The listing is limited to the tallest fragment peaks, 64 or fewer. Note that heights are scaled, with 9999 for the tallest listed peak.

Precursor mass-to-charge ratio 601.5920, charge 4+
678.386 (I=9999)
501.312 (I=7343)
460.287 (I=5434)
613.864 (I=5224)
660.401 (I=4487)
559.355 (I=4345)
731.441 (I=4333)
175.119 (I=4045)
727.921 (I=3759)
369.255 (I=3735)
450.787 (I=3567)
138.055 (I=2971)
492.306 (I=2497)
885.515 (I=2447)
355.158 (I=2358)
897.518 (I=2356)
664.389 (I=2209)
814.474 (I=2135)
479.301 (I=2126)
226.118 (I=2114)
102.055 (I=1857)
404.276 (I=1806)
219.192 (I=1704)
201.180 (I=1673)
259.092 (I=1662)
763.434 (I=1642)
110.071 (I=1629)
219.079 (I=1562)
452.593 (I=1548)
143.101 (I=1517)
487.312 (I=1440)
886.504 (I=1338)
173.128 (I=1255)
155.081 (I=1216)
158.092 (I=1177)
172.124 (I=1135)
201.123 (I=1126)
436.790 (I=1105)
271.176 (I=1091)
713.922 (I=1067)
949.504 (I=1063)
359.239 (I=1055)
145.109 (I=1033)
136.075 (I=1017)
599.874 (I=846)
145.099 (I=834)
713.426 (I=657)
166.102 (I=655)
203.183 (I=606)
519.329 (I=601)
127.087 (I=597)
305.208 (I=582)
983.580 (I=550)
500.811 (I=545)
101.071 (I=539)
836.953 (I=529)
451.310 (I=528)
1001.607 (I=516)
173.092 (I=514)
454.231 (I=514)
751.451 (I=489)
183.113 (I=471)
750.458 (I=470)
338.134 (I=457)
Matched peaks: 175.119 = y1 +R, 359.239 = y3 +AL, 460.287 = y4 +T, 559.355 = y5 +V, 660.401 = y6 +T, 731.441 = y7 +A, 949.504 = y9 +AM[Oxidation], 369.255 = b1++ +[iTRAQ8plex]-K[iTRAQ8plex], 450.787 = b2++ +Y, 1001.607 = b3 +T, 501.312 = b3++, 613.864 = b5++ +PQ, 678.386 = b6++ +E, 727.921 = b7++ +V, 763.434 = b8++ +A, 836.953 = b9++ +M[Oxidation], 158.092 = y1-NH3, 271.176 = y2-NH3, 713.426 = y7-H2O, 814.474 = y8-CH4SO, 492.306 = b3-H2O++, 155.081 = internal AT-H2O, 173.092 = internal AT, 173.128 = internal TV-CO, 183.113 = internal TV-H2O, 201.123 = internal TV, 219.079 = internal AM[Oxidation], 226.118 = internal PQ, 355.158 = internal PQE, 101.071 = imm. Q, 102.055 = imm. E, 136.075 = imm. Y, 305.208 = intact tag
Best candidate: [iTRAQ8plex]-K[iTRAQ8plex]YTPQEVAM[Oxidation]ATVTALR
Conf.: 99%
Elemental formula: C92[13C]14H179N27[15N]2O31S
Theoretical neutral mass: 2402.3453 Da
Mass error: -2.7 ppm
Explained intensity: 68%
Backbone bonds with an ion: 13 of 15
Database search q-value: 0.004
Protein match: Fructose-bisphosphate aldolase (A0A161BXA8)
Location: 243-258
Order not fixed by the main ion series: P4-Q5, A14-L15

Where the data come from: The enzyme used for digestion was trypsin. Acquisition was done on Q Exactive.